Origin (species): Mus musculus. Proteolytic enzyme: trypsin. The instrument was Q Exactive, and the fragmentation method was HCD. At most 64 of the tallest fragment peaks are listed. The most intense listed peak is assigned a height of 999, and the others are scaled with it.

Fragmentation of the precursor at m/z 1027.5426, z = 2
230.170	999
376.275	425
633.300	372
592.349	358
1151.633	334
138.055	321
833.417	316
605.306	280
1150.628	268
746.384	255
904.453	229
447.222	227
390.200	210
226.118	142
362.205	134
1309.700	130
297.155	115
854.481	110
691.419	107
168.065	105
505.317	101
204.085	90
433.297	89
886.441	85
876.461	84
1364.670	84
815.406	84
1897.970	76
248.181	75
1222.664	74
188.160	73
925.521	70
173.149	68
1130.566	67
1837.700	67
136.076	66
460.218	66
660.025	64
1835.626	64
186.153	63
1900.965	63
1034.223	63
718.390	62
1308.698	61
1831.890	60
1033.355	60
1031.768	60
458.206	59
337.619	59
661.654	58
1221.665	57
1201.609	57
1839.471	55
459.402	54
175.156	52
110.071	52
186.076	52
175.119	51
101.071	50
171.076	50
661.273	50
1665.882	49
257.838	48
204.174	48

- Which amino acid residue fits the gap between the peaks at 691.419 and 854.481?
  The step is 163.062; tyrosine (Y) has residue mass 163.063 and matches it.

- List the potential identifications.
  [TMT6plex]-C[Carbamidomethyl]GWLSAPQAYVSEK[TMT6plex] - 0.99

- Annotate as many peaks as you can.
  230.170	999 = tag ion
376.275	425 = y1
633.300	372 = b3
592.349	358 = y3
1151.633	334 = y8 13C
138.055	321 = unknown
833.417	316 = b5
605.306	280 = a3
1150.628	268 = y8
746.384	255 = b4
904.453	229 = b6
447.222	227 = b2
390.200	210 = b1
226.118	142 = int(PQ)
362.205	134 = a1
1309.700	130 = unknown
297.155	115 = int(APQ)
854.481	110 = y5
691.419	107 = y4
168.065	105 = unknown
505.317	101 = y2
204.085	90 = unknown
433.297	89 = unknown
886.441	85 = b6-H2O
876.461	84 = a6
1364.670	84 = unknown
815.406	84 = b5-H2O
1897.970	76 = unknown
248.181	75 = unknown
1222.664	74 = y9 13C
188.160	73 = unknown
925.521	70 = y6
173.149	68 = unknown
1130.566	67 = unknown
1837.700	67 = unknown
136.076	66 = Y immonium
460.218	66 = int(PQAY)
660.025	64 = unknown
1835.626	64 = unknown
186.153	63 = unknown
1900.965	63 = unknown
1034.223	63 = unknown
718.390	62 = a4
1308.698	61 = y10
1831.890	60 = unknown
1033.355	60 = unknown
1031.768	60 = unknown
458.206	59 = unknown
337.619	59 = unknown
661.654	58 = unknown
1221.665	57 = y9
1201.609	57 = unknown
1839.471	55 = unknown
459.402	54 = unknown
175.156	52 = unknown
110.071	52 = unknown
186.076	52 = unknown
175.119	51 = unknown
101.071	50 = Q immonium
171.076	50 = unknown
661.273	50 = unknown
1665.882	49 = unknown
257.838	48 = unknown
204.174	48 = unknown

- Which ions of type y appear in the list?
  y1, y2, y3, y4, y5, y6, y8, y9 and y10.

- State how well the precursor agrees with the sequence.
  Using the theoretical m/z of 1027.5427, one obtains an error of -0.1 ppm.